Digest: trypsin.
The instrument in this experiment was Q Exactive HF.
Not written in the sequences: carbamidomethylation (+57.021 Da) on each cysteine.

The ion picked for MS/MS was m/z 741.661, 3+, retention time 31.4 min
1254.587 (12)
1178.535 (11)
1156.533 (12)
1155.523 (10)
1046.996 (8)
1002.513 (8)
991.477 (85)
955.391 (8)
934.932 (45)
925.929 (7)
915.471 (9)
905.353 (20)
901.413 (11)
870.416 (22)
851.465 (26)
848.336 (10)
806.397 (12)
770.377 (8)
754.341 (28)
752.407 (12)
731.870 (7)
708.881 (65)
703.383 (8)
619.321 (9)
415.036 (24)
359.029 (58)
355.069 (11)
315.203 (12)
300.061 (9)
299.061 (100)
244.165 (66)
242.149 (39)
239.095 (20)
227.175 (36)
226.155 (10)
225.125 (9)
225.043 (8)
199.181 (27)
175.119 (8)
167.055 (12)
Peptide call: KSDM(ox)YLFCCSYSHNVAPK [very strong, 99%]
Modifications: oxidation on M4 | Chemical formula: C96H143N25O30S3 | Calculated mass: 2221.9595 Da | Intensity explained: 21% | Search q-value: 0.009 | Residues whose order the peaks leave open: K1-L6, S12-H13, P17-K18
Matched peaks:
226.155	y2-H2O
244.165	y2
315.203	y3
752.407	y7
754.341	b6
848.336	b13²⁺
901.413	b7
905.353	b14²⁺
915.471	y8
1002.513	y9